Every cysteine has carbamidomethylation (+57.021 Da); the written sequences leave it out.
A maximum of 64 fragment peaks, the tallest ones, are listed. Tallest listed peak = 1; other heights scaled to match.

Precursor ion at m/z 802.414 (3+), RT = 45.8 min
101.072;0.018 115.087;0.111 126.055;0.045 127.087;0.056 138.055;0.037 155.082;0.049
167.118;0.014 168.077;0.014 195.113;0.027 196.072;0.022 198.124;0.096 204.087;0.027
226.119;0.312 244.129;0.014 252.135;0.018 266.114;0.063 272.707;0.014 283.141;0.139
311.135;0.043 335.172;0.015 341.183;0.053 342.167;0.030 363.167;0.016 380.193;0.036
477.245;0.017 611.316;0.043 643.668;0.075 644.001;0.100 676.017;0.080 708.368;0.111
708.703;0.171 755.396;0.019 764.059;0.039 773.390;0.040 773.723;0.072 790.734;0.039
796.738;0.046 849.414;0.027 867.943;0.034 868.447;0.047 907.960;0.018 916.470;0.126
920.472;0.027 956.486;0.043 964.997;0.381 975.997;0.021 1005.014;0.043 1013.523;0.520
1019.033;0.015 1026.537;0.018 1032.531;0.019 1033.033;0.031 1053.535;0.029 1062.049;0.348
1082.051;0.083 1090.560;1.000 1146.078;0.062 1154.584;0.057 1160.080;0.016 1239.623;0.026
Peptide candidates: {"PQGPPPPPQGGRPHRPPQ(deam)GQPPQ": "low, 50%", "PQGPPPPPQGGRPHRPPQGQ(deam)PPQ": "low, 45%"}
Neutral mass: 2404.220 Da
Annotated peaks (first sequence):
* 101.072 = Imm-Q
* 127.087 = int GP-CO
* 155.082 = int GP
* 167.118 = int PP-CO
* 195.113 = int PP
* 198.124 = a2
* 226.119 = b2
* 244.129 = y2
* 252.135 = int GPP
* 266.114 = b3-NH3
* 283.141 = b3
* 341.183 = y3
* 363.167 = b4-NH3
* 380.193 = b4
* 477.245 = b5
* 708.368 = y20+++
* 708.703 = y20+++ iso1
* 796.738 = parent-NH3+++
* 849.414 = y8
* 867.943 = y16++
* 868.447 = y16++ iso1
* 907.960 = y17-NH3++
* 916.470 = y17++
* 956.486 = y18-NH3++
* 964.997 = y18++
* 1005.014 = y19-NH3++
* 1013.523 = y19++
* 1033.033 = b20++
* 1053.535 = y20-NH3++
* 1062.049 = y20++
* 1082.051 = y21-NH3++
* 1090.560 = y21++
* 1146.078 = y22-NH3++
* 1154.584 = y22++
* 1239.623 = y11

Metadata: This one is from Homo sapiens. Recorded for this sample: material: stimulated saliva; extract: LysC and trypsin digest; method: nano-LC C18 reversed phase, Q Exactive HF, top12 DDA HCD. Dissociation method: HCD.